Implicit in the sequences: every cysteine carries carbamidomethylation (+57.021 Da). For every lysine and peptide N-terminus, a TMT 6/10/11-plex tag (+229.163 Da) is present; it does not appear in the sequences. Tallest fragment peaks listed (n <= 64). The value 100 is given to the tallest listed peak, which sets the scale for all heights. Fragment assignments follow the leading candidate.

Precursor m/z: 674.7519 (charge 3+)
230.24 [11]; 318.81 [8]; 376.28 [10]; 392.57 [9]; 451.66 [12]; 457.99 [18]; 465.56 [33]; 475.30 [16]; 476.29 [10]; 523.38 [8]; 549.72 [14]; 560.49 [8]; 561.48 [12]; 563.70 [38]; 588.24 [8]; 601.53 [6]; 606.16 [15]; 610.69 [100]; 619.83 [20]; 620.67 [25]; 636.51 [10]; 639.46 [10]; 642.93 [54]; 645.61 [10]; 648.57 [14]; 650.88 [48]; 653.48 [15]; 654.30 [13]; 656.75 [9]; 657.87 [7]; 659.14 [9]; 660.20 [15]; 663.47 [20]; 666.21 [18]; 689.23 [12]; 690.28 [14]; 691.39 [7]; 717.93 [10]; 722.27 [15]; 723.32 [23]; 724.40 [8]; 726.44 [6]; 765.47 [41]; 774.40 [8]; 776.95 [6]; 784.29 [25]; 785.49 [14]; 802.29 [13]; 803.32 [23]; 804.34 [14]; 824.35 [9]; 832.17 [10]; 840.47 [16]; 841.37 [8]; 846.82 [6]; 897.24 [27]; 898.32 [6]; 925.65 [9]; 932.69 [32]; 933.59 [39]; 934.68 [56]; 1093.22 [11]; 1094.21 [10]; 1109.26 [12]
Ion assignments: {"376.28": "y1 +K", "523.38": "y2 +F", "784.29": "y4 +TC", "726.44": "y8^2", "776.95": "y9^2 +T", "840.47": "y10^2 +Q", "465.56": "b4^2", "563.70": "b6^2 +PV", "619.83": "b7^2 +I", "824.35": "b10^2 +TCF"}
Sequence: LQTKPVITCFK (confidence 0.99)
Mods: only the fixed ones | Calculated monoisotopic mass: 2021.2316 Da | Precursor mass error: +1.1 ppm | Explained intensity: 15% | Cleavages seen: 8 of 10 | Protein: Tetraspanin-6 (TSPAN6, O43657) | Protein positions: 8-18 | Precursor neutral mass: 2021.234 Da

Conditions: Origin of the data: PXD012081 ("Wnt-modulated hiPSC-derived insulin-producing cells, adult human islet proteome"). The analysed material came from Homo sapiens. Sample conditions: run type: fraction series; material: hiPSC-derived pancreatic endocrine cells and adult pancreatic islets (mixed in TMT pool); extract: basic pH reversed-phase peptide fraction. The enzyme used for digestion was trypsin. Spectra were recorded on Orbitrap Fusion using CID fragmentation. Fragment tolerance: 0.5 m/z.